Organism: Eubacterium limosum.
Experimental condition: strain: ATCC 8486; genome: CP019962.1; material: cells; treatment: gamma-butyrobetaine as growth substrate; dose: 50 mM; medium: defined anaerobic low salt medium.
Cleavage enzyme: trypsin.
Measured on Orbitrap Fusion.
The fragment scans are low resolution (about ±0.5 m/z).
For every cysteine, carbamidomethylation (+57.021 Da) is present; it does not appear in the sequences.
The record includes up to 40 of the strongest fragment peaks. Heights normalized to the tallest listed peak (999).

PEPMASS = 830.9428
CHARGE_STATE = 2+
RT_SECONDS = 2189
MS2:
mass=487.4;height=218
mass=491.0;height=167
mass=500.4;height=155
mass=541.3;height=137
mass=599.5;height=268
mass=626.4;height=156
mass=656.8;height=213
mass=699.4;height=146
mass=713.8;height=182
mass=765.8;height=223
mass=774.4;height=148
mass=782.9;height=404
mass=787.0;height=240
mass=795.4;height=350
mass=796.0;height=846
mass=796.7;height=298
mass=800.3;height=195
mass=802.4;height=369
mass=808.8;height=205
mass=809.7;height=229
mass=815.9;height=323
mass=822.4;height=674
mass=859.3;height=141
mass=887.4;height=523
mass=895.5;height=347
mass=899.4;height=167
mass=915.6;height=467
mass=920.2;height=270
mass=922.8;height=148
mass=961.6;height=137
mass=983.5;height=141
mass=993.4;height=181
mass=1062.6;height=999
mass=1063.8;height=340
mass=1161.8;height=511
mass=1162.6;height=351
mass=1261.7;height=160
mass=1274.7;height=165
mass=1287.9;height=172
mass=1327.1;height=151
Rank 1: VDGDIVFIDEALLNK
ID confidence: confident
PTMs: none | Calculated monoisotopic mass: 1659.8720 Da | Precursor mass error: -0.5 ppm | Intensity explained: 38%
Fragment annotation: 487.4 [y4+]; 500.4 [b5+]; 599.5 [b6+]; 802.4 [y7+]; 822.4 [precursor-H2O++]; 915.6 [y8+]; 1062.6 [y9+]; 1063.8 [y9+ 13C]; 1161.8 [y10+]; 1162.6 [y10+ 13C]